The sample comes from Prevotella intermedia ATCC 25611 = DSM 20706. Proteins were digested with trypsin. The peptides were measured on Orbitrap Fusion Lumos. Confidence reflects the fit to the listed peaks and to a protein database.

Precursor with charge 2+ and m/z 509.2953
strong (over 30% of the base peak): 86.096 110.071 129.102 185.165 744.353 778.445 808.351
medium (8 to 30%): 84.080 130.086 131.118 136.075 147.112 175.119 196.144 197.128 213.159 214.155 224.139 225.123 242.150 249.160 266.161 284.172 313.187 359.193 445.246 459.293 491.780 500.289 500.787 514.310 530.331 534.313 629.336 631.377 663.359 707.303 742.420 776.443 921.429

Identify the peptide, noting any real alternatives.
1) QLLEHLHK (99%)

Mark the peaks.
y1 (147.112), y2 (284.172), y4 (534.313), y5 (663.359), y6 (776.443), b2 (242.150), y1-H2O (129.102), y1-NH3 (130.086), y2-H2O (266.161), b2-H2O (224.139), b2-NH3 (225.123), a2 (214.155), p-H2O^2 (500.289), p-NH3^2 (500.787), imm(K-NH3) (84.080), imm(L/I) (86.096), imm(H) (110.071)

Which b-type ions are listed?
b2.